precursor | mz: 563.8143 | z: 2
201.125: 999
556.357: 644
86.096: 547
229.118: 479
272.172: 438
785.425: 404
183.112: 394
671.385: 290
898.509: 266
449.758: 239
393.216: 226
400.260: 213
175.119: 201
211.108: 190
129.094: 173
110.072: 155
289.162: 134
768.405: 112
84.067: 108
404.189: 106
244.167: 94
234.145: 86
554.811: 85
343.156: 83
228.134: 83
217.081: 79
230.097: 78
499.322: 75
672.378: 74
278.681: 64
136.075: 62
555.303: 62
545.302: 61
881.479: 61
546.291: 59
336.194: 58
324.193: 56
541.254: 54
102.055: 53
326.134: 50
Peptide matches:
* EVLNDGVKPR (prob. 99%)
Chemical formula: C48H83N15O16
Precursor error: -0.2 ppm
Backbone bonds with an ion: 7 of 9
Precursor neutral mass: 1125.614 Da
Identified fragments: 175.119 y1 | 272.172 y2 | 400.260 y3 | 556.357 y5 | 278.681 y5++ | 671.385 y6 | 336.194 y6++ | 785.425 y7 | 393.216 y7++ | 898.509 y8 | 449.758 y8++ | 229.118 b2 | 768.405 y7-NH3 | 881.479 y8-NH3 | 211.108 b2-H2O | 324.193 b3-H2O | 102.055 a1 | 201.125 a2 | 554.811 precursor-H2O++ | 555.303 precursor-NH3++ | 228.134 internal LN | 86.096 L/I immonium

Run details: Species listed for the study: Streptococcus pneumoniae TIGR4 and Streptococcus pneumoniae D39. Digest: trypsin. Spectrometer: Q Exactive HF.